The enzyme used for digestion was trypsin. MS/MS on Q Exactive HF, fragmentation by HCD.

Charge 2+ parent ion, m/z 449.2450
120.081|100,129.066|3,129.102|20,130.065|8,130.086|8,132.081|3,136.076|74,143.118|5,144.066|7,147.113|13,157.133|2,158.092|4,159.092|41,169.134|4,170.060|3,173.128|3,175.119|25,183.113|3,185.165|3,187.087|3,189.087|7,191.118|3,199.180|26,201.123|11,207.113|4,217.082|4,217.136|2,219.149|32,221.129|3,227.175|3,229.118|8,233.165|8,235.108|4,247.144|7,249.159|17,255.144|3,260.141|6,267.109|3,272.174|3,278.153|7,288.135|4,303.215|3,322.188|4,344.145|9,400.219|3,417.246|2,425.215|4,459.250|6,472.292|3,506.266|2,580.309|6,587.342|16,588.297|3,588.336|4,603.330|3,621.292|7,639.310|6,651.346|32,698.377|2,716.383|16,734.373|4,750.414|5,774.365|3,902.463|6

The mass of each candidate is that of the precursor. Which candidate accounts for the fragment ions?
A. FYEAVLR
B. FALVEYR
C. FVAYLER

Which one? C, FVAYLER. Matches among the b and y ions: 3 for A, 2 for B and 6 for C.

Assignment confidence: confident, 98%
Peak assignments:
120.08: immonium F
136.08: immonium Y
158.09: y1-17
175.12: y1
207.11: internal AY-28
219.15: a2
235.11: internal AY
247.14: b2
400.22: y3-17
417.25: y3
580.31: y4
651.35: y5
750.41: y6